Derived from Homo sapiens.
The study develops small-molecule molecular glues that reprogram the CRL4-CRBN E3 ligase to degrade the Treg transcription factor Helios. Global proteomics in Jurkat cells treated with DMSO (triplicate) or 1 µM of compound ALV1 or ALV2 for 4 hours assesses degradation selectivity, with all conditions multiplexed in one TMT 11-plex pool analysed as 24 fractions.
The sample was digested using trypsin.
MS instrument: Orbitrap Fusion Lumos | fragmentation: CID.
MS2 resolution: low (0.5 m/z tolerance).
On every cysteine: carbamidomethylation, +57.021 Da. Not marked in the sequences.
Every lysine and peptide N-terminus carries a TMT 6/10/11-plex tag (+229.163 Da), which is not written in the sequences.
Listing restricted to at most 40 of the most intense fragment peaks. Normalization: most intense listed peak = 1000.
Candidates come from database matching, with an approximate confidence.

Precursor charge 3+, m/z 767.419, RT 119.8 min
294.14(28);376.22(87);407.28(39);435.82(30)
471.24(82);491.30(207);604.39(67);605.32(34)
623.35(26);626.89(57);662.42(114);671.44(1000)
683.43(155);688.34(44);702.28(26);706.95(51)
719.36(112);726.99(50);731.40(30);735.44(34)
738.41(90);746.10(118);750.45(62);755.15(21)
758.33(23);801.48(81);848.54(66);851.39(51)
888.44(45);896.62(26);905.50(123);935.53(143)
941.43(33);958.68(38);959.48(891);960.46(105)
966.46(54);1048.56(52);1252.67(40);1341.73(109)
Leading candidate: QSENISAPPVLSEDIDK
Assignment confidence: very high
Mods: only the fixed ones | Formula: C94[13C]8H168N22[15N]2O35 | Theoretical neutral mass: 2299.2313 Da | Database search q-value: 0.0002 | Measured neutral mass: 2299.235 Da
Ion assignments:
376.22	y1
491.30	y2
604.39	y3
605.32	y3 iso1
626.89	b10++
662.42	y10-H2O++
671.44	y10++
683.43	b11++
688.34	b4
702.28	y4-NH3
706.95	y11++
719.36	y4
726.99	b12++
750.45	y12++
801.48	b5
848.54	y5
888.44	b6
896.62	b15-H2O++
905.50	b15++
935.53	y6
941.43	b7-H2O
959.48	b7
960.46	b7 iso1
1048.56	y7
1252.67	b10
1341.73	y10